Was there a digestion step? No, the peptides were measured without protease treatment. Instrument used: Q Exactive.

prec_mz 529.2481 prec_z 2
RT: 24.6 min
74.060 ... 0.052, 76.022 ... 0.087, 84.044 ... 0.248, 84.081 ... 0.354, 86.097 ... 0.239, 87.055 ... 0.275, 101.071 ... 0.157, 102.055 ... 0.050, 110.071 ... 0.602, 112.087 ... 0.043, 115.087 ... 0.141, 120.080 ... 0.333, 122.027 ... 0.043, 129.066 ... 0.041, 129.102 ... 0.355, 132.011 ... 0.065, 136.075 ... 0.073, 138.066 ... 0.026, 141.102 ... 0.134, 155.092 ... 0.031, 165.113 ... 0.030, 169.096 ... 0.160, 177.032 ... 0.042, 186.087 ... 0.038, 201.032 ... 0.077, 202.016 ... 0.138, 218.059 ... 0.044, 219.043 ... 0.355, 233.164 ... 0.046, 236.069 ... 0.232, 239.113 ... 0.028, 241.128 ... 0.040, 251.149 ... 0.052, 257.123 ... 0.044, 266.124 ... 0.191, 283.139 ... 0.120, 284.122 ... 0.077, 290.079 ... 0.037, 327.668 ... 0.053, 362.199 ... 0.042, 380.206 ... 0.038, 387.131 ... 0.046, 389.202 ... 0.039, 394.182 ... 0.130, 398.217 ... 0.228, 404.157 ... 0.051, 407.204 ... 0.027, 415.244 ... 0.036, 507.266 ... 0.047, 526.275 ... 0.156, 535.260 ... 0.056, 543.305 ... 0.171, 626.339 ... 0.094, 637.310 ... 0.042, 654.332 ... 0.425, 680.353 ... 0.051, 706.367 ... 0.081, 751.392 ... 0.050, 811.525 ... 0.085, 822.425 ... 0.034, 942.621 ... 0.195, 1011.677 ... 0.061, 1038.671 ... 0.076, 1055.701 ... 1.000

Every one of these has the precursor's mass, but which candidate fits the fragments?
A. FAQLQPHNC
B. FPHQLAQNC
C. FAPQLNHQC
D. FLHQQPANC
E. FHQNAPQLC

The answer is D. Matched b and y ion counts: 3 for A, 3 for B, 1 for C, 9 for D and 1 for E.

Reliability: firm, 99%
Peak annotations: 122.027 -> y1 +C; 236.069 -> y2 +N; 404.157 -> y4 +PA; 398.217 -> b3 +FLH; 526.275 -> b4 +Q; 654.332 -> b5 +Q; 327.668 -> b5++; 751.392 -> b6 +P; 822.425 -> b7 +A; 218.059 -> y2-H2O; 219.043 -> y2-NH3; 290.079 -> y3-NH3; 387.131 -> y4-NH3; 380.206 -> b3-H2O; 637.310 -> b5-NH3; 233.164 -> a2; 626.339 -> a5; 283.139 -> internal-PAN; 394.182 -> internal-HQQ; 507.266 -> internal-LHQQ; 84.044 -> immonium Q-NH3; 86.097 -> immonium L/I; 87.055 -> immonium N; 101.071 -> immonium Q; 110.071 -> immonium H; 120.080 -> immonium F